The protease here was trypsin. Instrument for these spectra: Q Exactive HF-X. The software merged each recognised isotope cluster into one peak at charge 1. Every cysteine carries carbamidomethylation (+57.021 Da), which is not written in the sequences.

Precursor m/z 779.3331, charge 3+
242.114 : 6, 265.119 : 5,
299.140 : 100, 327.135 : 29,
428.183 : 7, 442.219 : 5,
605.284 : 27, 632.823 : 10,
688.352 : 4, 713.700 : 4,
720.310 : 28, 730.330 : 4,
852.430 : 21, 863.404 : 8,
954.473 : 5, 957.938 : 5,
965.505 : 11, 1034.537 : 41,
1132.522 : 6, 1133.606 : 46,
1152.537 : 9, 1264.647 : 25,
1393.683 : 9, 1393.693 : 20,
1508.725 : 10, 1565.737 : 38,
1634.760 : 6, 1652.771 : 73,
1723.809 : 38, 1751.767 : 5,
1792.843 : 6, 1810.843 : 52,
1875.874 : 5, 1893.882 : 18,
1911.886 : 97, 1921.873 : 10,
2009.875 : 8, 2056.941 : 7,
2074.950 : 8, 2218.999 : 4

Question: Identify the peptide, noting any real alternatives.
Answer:
#1 YYTSASGDEMVS[+79.9663]LK[+4.0251]DYCTR[+6.0201] (very high)

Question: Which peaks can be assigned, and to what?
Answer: y3 at 442.219, y4 at 605.284, y5 at 720.310, y6 at 852.430, y8 at 1132.522, y17 at 2009.875, b2 at 327.135, b3 at 428.183, y8-98 at 1034.537, y9-98 at 1133.606, y10-98 at 1264.647, y10-98^2 at 632.823, y11-98 at 1393.683, y12-98 at 1508.725, y13-98 at 1565.737, y14-98 at 1652.771, y15-98 at 1723.809, y16-98 at 1810.843, y17-98 at 1911.886, y18-98 at 2074.950, a2 at 299.140, int YT at 265.119

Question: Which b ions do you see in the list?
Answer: b2 and b3.

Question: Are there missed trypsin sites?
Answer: No, none.

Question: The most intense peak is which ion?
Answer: m/z 299.140 corresponds to a2, i.e. the first 2 residues (YY), charge 1+, minus CO.